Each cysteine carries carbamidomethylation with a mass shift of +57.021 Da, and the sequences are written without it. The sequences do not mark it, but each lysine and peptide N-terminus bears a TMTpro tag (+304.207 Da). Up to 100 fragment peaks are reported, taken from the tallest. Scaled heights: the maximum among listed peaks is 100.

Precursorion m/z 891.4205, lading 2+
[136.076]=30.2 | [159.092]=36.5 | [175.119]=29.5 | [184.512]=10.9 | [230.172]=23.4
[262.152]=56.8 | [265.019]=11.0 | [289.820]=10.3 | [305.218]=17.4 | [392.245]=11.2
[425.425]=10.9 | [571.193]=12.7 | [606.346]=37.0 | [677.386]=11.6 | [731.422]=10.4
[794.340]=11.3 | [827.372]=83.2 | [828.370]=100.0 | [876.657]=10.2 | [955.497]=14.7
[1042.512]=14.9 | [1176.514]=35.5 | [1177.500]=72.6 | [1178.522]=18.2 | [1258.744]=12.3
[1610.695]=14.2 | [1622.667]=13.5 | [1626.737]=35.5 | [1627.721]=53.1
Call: SVDAYDSYWESR
Confidence: 99%
Next best: -
PTMs: only the fixed ones
Molecular formula: C73[13C]7H113N17[15N]2O27
Calculated mass: 1780.8229 Da
Explained intensity: 45%
Residues whose order the peaks leave open: V2-D3, Y5-D6, Y8-E10
Annotated peaks: Y immonium 136.08; W immonium 159.09; y1 175.12; y2 262.15; intact tag 305.22; b1 392.25; b3 606.35; b4 677.39; y6 827.37; b7 1042.51; y9 1176.51

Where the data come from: This one is from Mus musculus. The sample: material: medial prefrontal cortex. The protein sample was treated with trypsin for digestion. Tandem mass spectra were obtained on Orbitrap Fusion Lumos.